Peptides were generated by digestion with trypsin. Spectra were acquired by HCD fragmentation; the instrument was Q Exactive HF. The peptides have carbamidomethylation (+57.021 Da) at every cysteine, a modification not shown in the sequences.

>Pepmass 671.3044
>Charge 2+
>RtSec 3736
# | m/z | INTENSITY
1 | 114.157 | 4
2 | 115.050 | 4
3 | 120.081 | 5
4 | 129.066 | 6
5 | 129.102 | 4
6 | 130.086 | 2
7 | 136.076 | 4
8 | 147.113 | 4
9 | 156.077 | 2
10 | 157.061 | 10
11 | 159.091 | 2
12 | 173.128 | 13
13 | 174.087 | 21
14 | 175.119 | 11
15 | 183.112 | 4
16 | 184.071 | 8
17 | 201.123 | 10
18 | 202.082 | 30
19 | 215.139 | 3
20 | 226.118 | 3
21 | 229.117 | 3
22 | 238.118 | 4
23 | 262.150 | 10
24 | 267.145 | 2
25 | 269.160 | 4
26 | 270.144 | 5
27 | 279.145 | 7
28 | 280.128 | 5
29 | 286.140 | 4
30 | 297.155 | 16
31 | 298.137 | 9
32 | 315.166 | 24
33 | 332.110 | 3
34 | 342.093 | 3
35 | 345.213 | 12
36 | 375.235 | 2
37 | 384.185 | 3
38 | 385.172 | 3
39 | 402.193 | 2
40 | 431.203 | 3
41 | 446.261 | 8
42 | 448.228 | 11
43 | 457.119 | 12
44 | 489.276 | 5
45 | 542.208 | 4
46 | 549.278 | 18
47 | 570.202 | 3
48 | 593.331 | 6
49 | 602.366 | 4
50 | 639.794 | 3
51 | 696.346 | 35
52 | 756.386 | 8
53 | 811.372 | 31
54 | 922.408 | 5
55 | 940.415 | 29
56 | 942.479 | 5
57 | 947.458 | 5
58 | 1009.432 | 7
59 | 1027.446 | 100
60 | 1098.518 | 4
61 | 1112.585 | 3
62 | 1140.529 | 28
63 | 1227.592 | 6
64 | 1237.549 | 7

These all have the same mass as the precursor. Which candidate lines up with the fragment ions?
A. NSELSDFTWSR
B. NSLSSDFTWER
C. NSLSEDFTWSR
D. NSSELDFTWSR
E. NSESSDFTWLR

C

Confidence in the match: secure
Identified fragments: 1027.45 [y8], 696.35 [y5], 811.37 [y6], 202.08 [b2], 940.42 [y7], 1140.53 [y9], 315.17 [b3], 174.09 [a2], 549.28 [y4], 297.16 [b3-H2O], 173.13 [int. SL-CO], 175.12 [y1], 448.23 [y3], 201.12 [int. SL], 262.15 [y2], 298.14 [b3-NH3], 184.07 [b2-H2O], 1009.43 [y8-H2O], 120.08 [Imm-F], 922.41 [y7-H2O], 183.11 [int. SL-H2O], 332.11 [int. SED], 431.20 [y3-NH3], 385.17 [b4-NH3], 384.19 [b4-H2O], 159.09 [Imm-W]